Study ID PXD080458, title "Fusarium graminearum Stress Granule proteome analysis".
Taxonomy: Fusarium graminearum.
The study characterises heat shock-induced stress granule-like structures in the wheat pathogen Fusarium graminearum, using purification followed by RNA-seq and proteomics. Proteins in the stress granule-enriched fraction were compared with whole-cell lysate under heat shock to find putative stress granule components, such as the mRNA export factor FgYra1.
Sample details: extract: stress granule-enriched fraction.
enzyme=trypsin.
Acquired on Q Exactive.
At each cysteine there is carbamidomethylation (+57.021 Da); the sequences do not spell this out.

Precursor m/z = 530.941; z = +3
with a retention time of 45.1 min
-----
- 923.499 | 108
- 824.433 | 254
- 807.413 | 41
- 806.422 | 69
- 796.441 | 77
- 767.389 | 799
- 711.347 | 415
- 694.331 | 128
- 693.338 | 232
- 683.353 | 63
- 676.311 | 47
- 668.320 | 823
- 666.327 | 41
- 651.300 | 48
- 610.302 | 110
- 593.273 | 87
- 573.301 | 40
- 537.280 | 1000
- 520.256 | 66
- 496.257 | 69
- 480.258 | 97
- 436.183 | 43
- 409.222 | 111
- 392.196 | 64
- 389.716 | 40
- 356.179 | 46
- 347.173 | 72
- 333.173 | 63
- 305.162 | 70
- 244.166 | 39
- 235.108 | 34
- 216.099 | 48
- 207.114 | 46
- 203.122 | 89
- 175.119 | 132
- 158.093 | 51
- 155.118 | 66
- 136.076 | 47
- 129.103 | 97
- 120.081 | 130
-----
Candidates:
* KFGYNTIVMGASFR | 99%
Intensity explained: 89%
Bond coverage: 9 of 13
Protein: Transaldolase (FUG_LOCUS55326, A0A4E9E673)
Organism: Gibberella zeae
Residues whose order the peaks leave open: K1-Y4, S12-F13
Assigned peaks: [(175.119, "y1"), (409.222, "y3"), (480.258, "y4"), (537.280, "y5"), (668.320, "y6"), (767.389, "y7"), (496.257, "b4"), (610.302, "b5"), (711.347, "b6"), (356.179, "b6 2+"), (824.433, "b7"), (923.499, "b8"), (158.093, "y1-NH3"), (305.162, "y2-NH3"), (392.196, "y3-NH3"), (520.256, "y5-NH3"), (651.300, "y6-NH3"), (593.273, "b5-NH3"), (693.338, "b6-H2O"), (347.173, "b6-H2O 2+"), (806.422, "b7-H2O"), (807.413, "b7-NH3"), (683.353, "a6"), (796.441, "a7"), (207.114, "SF-CO internal"), (216.099, "NT internal"), (235.108, "SF internal"), (436.183, "GYNT internal"), (120.081, "imm F"), (136.076, "imm Y")]